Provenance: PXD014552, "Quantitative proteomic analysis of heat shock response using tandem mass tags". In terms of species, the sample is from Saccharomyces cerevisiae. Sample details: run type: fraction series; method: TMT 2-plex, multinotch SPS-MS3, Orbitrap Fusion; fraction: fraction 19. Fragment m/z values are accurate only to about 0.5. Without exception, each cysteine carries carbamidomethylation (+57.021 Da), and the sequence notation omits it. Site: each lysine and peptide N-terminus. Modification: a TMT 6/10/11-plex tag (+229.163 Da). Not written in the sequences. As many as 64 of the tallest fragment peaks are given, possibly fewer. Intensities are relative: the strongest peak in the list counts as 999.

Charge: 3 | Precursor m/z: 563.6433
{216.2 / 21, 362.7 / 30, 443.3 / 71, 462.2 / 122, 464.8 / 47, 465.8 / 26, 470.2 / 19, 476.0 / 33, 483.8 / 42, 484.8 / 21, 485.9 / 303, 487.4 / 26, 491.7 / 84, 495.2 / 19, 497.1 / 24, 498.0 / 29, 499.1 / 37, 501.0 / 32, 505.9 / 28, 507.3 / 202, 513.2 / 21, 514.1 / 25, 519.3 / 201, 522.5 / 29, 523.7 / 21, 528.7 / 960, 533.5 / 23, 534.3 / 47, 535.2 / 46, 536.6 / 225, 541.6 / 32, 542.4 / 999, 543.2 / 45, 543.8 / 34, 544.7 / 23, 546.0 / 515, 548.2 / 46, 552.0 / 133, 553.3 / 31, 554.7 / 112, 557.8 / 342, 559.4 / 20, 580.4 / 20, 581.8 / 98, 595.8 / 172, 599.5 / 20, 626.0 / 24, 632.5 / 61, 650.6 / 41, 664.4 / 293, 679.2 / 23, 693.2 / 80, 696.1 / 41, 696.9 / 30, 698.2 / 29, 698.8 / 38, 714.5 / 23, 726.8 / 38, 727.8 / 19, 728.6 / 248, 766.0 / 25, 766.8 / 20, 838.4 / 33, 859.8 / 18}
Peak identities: 499.1 = y5 | 552.0 = y11++ | 546.0 = b6++ | 595.8 = b7++ | 664.4 = b8++ | 462.2 = b9+++ | 728.6 = b10++ | 485.9 = b10+++ | 528.7 = b11+++ | 559.4 = a1 | 557.8 = precursor-H2O+++
Putative peptide: KGNSM[+15.9949]VVHGAQS - 99%
Theoretical neutral mass: 1687.9081 Da; Precursor mass error: -0.0 ppm; Intensity explained: 48%; Species: Saccharomyces cerevisiae; Observed mass: 1687.908 Da; Residues whose order the peaks leave open: G2-V6